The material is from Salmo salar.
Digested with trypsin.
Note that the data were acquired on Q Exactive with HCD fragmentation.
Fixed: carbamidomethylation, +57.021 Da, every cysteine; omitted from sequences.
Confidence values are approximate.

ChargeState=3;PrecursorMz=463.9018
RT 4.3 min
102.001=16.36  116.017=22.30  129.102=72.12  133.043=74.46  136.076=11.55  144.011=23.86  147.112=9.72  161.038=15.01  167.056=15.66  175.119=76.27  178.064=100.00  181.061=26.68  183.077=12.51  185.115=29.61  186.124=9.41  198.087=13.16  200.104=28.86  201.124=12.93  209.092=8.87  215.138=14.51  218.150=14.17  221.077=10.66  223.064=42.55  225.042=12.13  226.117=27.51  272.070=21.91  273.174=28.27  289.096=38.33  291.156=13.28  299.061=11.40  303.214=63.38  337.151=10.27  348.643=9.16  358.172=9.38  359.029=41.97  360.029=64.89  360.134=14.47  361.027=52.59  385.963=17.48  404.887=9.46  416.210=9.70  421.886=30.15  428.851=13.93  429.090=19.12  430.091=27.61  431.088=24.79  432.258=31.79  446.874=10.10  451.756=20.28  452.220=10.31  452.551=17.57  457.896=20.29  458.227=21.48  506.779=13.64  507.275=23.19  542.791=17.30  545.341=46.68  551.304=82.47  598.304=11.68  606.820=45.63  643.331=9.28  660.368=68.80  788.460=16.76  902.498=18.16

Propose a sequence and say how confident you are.
CQAQNKDLEKR
Reliability: 99%

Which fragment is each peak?
133.043 a1 | 175.119 y1 | 200.104 internal QA | 272.070 b2-NH3 | 273.174 y4 2+ | 289.096 b2 | 303.214 y2 | 358.172 internal NKD | 360.134 b3 | 432.258 y3 | 451.756 y7 2+ | 457.896 prec-H2O 3+ | 458.227 prec-NH3 3+ | 506.779 y8-H2O 2+ | 507.275 y8-NH3 2+ | 542.791 y9-NH3 2+ | 545.341 y4 | 551.304 y9 2+ | 606.820 y10-NH3 2+ | 660.368 y5 | 788.460 y6 | 902.498 y7

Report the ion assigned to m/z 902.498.
m/z 902.498 is labelled y7, which refers to the last 7 residues (NKDLEKR), charge 1+.